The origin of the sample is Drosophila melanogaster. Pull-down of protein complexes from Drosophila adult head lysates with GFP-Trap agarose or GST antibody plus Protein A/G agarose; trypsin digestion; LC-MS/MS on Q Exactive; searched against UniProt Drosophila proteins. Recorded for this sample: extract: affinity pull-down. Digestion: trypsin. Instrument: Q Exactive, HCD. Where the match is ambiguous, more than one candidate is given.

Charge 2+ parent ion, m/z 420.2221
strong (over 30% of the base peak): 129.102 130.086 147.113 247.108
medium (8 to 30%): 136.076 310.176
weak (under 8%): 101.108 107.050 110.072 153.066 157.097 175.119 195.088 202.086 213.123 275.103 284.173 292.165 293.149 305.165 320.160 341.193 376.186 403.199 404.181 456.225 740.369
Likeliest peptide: VGNLDGHK
Match confidence: secure
Elemental formula: C35H58N12O12
Theoretical neutral mass: 838.4297 Da
Precursor error: -0.1 ppm
Explained intensity: 64%
Backbone bonds with an ion: 6 of 7
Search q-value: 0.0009
Protein match: Malic enzyme (Men-b, E1JIZ4)
Location: 384-391
Precursor neutral mass: 838.430 Da
Labelled peaks:
imm K	101.108
imm H	110.072
a2	129.102
y1-NH3	130.086
y1	147.113
b2	157.097
internal GH	195.088
y2	284.173
y3	341.193
y4	456.225
y7	740.369